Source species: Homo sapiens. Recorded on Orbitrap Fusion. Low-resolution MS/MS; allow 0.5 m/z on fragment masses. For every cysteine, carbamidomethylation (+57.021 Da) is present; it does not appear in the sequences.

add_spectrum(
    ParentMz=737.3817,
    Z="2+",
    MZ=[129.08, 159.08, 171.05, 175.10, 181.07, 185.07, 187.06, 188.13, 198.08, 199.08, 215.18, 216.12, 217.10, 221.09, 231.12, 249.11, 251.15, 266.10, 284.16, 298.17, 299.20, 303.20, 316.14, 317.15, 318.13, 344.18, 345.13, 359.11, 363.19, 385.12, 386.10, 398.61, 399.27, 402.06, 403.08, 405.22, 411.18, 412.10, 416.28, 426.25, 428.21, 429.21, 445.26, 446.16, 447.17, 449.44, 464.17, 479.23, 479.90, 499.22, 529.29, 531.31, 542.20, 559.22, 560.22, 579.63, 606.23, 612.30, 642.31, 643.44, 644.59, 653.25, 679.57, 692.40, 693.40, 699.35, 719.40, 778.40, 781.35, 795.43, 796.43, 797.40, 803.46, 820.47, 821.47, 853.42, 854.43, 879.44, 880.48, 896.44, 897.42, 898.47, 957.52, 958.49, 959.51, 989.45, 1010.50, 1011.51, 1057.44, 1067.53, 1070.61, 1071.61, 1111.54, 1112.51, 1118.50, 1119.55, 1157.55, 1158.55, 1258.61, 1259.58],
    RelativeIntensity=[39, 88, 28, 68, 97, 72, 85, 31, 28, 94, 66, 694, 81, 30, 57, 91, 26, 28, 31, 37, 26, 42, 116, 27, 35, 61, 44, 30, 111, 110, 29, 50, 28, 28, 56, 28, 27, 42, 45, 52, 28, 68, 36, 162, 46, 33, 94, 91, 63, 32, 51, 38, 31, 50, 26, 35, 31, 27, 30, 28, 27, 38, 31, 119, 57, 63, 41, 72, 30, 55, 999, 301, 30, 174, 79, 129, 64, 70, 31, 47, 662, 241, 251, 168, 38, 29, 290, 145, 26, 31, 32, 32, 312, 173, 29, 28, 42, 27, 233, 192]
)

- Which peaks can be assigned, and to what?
  y(7) = 796.43 | b(2) = 216.12 | y(8) = 897.42 | y(10) = 1111.54 | y(7) 13C = 797.40 | y(9) = 1010.50 | y(8) 13C = 898.47 | y(11) = 1258.61 | y(11) 13C = 1259.58 | y(10) 13C = 1112.51 | b(4)-H2O = 446.16 | y(9) 13C = 1011.51 | b(3) = 363.19 | b(4) = 464.17 | b(2)-NH3 = 199.08 | y(7)-H2O = 778.40 | y(1) = 185.07 | y(8)-H2O = 879.44 | y(6) = 699.35 | y(3) = 426.25 | b(5)-H2O = 559.22 | y(2) = 298.17 | y(5) = 642.31 | b(2)-H2O = 198.08

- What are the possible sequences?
  SQFTITPGSEQIR[Label:13C(6)15N(4)]
Match confidence: 99%

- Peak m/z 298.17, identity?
  m/z 298.17: y(2), the last 2 residues (IR), charge 1+.